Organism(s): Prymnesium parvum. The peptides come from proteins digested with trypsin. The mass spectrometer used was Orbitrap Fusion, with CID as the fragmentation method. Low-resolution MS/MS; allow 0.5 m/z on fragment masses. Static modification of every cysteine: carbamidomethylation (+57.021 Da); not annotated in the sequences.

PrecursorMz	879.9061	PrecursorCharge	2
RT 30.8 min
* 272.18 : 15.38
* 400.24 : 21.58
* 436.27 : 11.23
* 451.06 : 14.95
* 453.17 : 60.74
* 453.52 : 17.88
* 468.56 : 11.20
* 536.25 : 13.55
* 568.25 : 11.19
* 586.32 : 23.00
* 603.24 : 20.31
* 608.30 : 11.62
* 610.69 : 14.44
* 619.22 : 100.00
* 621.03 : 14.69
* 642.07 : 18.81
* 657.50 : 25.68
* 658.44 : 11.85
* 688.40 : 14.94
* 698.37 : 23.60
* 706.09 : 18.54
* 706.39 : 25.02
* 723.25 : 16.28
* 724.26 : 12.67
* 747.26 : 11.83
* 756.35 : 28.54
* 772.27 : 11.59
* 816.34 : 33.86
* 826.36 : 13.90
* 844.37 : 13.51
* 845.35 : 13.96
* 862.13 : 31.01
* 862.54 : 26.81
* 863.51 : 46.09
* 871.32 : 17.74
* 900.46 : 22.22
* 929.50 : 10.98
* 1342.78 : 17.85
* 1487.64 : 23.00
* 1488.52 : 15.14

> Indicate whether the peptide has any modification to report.
Yes, it carries cyclisation to pyroglutamate on the N-terminus.

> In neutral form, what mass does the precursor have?
By the relation M = (m/z − 1.00728) × 2, M is 1757.798 Da.

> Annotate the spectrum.
272.18 = y2, 400.24 = y3, 451.06 = y8²⁺, 568.25 = y5-H2O, 586.32 = y5, 603.24 = b6, 657.50 = y6, 658.44 = y6 iso1, 698.37 = y13-H2O²⁺, 756.35 = y14²⁺, 772.27 = y7, 900.46 = y8, 1342.78 = y12, 1487.64 = b14, 1488.52 = b14 iso1

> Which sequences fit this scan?
[Gln->pyro-Glu]-QHPAADQQQDASVQPR, probability 0.99